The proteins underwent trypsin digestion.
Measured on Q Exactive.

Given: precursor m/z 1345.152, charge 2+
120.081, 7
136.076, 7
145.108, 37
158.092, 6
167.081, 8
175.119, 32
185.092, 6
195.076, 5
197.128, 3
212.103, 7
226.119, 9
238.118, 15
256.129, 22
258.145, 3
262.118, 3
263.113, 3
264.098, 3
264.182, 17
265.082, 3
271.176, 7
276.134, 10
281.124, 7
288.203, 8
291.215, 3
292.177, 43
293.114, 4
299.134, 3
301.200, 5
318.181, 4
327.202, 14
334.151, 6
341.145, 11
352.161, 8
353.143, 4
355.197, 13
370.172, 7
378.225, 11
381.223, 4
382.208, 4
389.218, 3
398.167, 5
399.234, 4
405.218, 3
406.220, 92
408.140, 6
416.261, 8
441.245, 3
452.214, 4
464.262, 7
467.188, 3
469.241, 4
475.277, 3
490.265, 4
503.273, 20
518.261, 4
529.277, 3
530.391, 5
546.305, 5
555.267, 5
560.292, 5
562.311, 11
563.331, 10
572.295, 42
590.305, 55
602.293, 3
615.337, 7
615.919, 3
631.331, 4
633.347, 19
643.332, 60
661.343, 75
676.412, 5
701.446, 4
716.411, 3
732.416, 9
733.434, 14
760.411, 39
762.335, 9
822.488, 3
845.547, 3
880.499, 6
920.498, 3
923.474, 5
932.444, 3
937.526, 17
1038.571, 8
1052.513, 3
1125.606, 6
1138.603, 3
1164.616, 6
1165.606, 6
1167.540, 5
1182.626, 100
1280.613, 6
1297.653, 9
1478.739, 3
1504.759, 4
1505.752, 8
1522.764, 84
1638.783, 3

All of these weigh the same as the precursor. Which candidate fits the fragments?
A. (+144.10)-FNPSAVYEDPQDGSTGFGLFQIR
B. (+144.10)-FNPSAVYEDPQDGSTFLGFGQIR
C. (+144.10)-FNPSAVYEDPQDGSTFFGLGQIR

Answer: A
Tally of matched b and y ions: 22 for A, 18 for B and 18 for C.

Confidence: near certain
Peak identities: 175.119 y1; 288.203 y2; 416.261 y3; 563.331 y4; 676.412 y5; 733.434 y6; 880.499 y7; 937.526 y8; 1038.571 y9; 1125.606 y10; 1182.626 y11; 1297.653 y12; 1522.764 y14; 292.177 b1; 406.220 b2; 503.273 b3; 590.305 b4; 661.343 b5; 760.411 b6; 923.474 b7; 1052.513 b8; 1167.540 b9; 158.092 y1-NH3; 271.176 y2-NH3; 399.234 y3-NH3; 546.305 y4-NH3; 716.411 y6-NH3; 920.498 y8-NH3; 1164.616 y11-H2O; 1165.606 y11-NH3; 1504.759 y14-H2O; 572.295 b4-H2O; 643.332 b5-H2O; 264.182 a1; 378.225 a2; 475.277 a3; 562.311 a4; 633.347 a5; 732.416 a6; 167.081 int. PS-H2O; 185.092 int. PS; 212.103 int. NP; 226.119 int. PQ; 238.118 int. PSA-H2O; 256.129 int. PSA; 258.145 int. SAV; 262.118 int. GFG; 276.134 int. FQ; 281.124 int. NPS-H2O; 293.114 int. YE; 299.134 int. NPS; 318.181 int. FGL; 341.145 int. DPQ; 355.197 int. PSAV; 370.172 int. NPSA; 389.218 int. LFQ; 398.167 int. PQDG; 408.140 int. YED; 518.261 int. PSAVY; 120.081 imm(F); 136.076 imm(Y); 145.108 intact tag